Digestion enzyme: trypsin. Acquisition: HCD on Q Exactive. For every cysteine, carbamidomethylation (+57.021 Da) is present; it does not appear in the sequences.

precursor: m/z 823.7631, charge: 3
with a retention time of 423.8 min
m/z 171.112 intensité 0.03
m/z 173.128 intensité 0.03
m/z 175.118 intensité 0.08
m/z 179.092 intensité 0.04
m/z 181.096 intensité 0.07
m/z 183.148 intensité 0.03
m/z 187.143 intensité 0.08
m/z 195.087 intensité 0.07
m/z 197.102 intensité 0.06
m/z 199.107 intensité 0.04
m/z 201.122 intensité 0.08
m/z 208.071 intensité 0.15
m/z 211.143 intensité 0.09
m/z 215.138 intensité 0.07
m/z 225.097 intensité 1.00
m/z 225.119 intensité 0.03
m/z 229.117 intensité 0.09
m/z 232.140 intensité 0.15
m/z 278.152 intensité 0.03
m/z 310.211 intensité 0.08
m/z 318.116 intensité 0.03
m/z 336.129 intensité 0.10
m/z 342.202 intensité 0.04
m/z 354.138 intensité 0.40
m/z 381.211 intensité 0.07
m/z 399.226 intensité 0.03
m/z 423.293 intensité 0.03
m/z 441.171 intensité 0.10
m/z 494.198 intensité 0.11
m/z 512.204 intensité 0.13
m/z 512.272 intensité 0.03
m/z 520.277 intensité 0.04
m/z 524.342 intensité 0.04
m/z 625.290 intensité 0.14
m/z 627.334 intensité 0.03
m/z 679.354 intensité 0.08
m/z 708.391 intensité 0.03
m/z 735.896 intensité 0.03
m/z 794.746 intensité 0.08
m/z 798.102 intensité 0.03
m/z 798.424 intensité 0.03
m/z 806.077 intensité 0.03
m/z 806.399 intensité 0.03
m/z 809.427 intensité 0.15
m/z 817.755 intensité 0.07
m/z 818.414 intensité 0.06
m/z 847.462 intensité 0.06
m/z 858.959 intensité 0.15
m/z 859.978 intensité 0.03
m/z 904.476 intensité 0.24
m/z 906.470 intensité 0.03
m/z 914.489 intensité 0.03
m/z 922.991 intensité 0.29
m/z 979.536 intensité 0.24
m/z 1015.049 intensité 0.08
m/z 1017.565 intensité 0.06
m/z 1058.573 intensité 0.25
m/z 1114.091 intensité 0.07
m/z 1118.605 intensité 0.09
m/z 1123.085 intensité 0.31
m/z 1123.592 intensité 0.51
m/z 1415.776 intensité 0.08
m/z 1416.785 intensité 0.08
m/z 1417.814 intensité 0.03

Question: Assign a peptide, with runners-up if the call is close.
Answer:
1) SHESAIQVFLGALEEIERVEGR	99%

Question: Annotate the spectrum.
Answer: 175.118 [y1]; 232.140 [y2]; 181.096 [y3^2]; 679.354 [y12^2]; 735.896 [y13^2]; 809.427 [y14^2]; 858.959 [y15^2]; 922.991 [y16^2]; 979.536 [y17^2]; 1015.049 [y18^2]; 1058.573 [y19^2]; 1123.085 [y20^2]; 794.746 [y21^3]; 225.097 [b2]; 354.138 [b3]; 441.171 [b4]; 512.204 [b5]; 625.290 [b6]; 806.399 [b15^2]; 914.489 [y16-NH3^2]; 1114.091 [y20-H2O^2]; 336.129 [b3-H2O]; 494.198 [b5-H2O]; 197.102 [a2]; 817.755 [p-H2O^3]; 171.112 [int(LG)]; 1123.592 [y20^2 iso1]
Probably mixed in: LDISTPLVITPTVTIGEVVEIMK, 3+, precursor 823.47. Ions: 229.117 [b2]; 278.152 [y2]; 342.202 [b3]; 520.277 [y4]; 627.334 [b6]; 904.476 [y8]; 1017.565 [y9]; 1118.605 [y10]; 1415.776 [y13]